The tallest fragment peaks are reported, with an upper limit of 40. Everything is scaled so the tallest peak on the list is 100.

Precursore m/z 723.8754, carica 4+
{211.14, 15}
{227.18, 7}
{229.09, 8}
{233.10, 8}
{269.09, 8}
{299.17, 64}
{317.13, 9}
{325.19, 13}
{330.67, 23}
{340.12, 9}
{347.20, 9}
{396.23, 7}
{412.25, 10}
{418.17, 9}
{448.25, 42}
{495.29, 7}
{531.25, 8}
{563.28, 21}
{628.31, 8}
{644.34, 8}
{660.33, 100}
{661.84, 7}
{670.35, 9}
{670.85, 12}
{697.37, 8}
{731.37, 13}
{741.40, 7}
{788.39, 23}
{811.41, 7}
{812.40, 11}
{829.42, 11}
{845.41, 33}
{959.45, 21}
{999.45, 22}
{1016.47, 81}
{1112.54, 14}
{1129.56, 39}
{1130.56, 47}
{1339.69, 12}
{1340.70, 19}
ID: no reliable match
Measured neutral mass: 2891.472 Da

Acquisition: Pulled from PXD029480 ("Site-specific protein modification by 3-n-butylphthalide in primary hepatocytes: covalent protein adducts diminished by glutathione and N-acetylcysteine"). The sample comes from Rattus norvegicus. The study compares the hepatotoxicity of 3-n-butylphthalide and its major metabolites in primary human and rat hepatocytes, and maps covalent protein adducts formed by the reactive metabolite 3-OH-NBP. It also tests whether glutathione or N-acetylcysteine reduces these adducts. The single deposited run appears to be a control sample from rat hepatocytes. Protease used: trypsin. Instrument for these spectra: Q Exactive HF-X.